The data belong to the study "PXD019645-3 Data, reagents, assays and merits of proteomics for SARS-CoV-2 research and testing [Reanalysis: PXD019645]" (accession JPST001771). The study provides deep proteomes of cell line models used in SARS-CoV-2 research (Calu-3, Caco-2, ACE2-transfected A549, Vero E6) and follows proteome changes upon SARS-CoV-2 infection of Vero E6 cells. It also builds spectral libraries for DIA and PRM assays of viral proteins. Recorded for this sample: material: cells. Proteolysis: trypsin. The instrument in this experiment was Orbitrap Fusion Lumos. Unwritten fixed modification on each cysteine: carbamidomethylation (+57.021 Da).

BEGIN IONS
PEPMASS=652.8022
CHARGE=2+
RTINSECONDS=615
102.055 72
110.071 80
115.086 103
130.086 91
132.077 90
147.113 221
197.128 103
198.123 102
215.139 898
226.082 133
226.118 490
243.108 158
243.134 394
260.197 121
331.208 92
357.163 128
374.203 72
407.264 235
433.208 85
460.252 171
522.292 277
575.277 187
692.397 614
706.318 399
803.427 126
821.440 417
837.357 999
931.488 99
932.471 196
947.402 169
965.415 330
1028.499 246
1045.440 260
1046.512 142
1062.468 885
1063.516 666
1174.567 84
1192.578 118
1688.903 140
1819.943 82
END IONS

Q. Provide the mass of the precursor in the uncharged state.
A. M = (m/z − 1.00728) × 2 = 1303.590 Da.

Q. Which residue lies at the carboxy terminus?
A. Arginine (R)

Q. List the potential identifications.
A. ELPQMMDEVGR (prob. 0.99)

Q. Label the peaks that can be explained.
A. 331.208 -> y3; 460.252 -> y4; 575.277 -> y5; 706.318 -> y6; 837.357 -> y7; 965.415 -> y8; 1062.468 -> y9; 243.134 -> b2; 947.402 -> y8-H2O; 1045.440 -> y9-NH3; 102.055 -> a1; 215.139 -> a2; 198.123 -> internal-PQ-CO; 226.118 -> internal-PQ

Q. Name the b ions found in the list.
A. b2.

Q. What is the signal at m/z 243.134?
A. The signal at m/z 243.134 corresponds to b2, namely the first 2 residues (EL), charge 1+.

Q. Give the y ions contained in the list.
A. y3, y4, y5, y6, y7, y8 and y9.